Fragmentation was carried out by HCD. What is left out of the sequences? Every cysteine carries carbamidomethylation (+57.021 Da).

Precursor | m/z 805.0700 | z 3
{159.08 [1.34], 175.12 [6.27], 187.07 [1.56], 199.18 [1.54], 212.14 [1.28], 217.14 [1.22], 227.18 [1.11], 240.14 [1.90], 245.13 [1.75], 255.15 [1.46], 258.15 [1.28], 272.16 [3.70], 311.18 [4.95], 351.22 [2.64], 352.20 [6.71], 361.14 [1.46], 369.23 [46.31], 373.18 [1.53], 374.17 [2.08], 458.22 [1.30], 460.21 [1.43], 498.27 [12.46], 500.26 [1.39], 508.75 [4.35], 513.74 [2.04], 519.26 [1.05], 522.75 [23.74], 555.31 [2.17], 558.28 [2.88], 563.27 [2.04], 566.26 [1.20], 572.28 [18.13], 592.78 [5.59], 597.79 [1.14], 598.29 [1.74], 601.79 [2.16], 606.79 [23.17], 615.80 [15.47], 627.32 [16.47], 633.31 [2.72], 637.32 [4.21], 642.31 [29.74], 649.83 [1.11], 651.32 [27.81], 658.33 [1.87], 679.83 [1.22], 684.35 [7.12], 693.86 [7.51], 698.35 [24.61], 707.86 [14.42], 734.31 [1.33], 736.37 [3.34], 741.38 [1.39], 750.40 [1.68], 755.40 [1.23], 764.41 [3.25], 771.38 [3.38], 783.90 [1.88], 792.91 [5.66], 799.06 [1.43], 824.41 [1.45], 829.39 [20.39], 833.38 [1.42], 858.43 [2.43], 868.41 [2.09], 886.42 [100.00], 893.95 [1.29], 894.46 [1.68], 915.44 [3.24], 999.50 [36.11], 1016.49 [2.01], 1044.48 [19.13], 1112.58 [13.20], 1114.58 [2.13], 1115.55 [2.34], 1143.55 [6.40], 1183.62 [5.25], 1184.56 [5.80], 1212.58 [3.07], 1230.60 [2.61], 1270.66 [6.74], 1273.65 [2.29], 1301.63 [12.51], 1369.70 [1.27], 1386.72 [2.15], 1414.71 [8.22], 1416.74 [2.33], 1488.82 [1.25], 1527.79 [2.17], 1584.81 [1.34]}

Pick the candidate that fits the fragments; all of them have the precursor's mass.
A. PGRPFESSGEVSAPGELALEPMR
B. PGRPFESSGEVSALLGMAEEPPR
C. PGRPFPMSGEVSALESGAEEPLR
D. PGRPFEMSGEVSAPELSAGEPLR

B. b and y ions matched to peaks: 19 for A, 33 for B, 4 for C and 5 for D.

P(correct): 99%
Fragment ions:
159.08 internal SA
175.12 y1
187.07 internal GE
199.18 internal LL-CO
217.14 internal PF-CO
227.18 internal LL
240.14 internal VSA-H2O
245.13 internal PF
255.15 y2-NH3
258.15 internal VSA
272.16 internal SAL
311.18 b3
351.22 y3-H2O
352.20 y3-NH3
361.14 internal ESSG
369.23 y3
374.17 internal PFE
458.22 b9²⁺
498.27 y4
500.26 y9²⁺
513.74 b10-H2O²⁺
522.75 b10²⁺
555.31 b5
563.27 b11-H2O²⁺
572.28 b11²⁺
606.79 b12-H2O²⁺
615.80 b12²⁺
627.32 y5
642.31 b13-H2O²⁺
651.32 b13²⁺
684.35 b6
698.35 y6
707.86 b14²⁺
741.38 y14-NH3²⁺
755.40 b15-H2O²⁺
764.41 b15²⁺
771.38 b7
783.90 b16-H2O²⁺
792.91 b16²⁺
829.39 y7
858.43 b8
868.41 y8-H2O
886.42 y8
893.95 b18²⁺
894.46 b18²⁺ isotope
915.44 b9
999.50 y9
1016.49 a10
1044.48 b10
1112.58 y10
1115.55 a11
1143.55 b11
1183.62 y11
1212.58 b12-H2O
1270.66 y12
1301.63 b13
1386.72 a14
1414.71 b14
1527.79 b15
1584.81 b16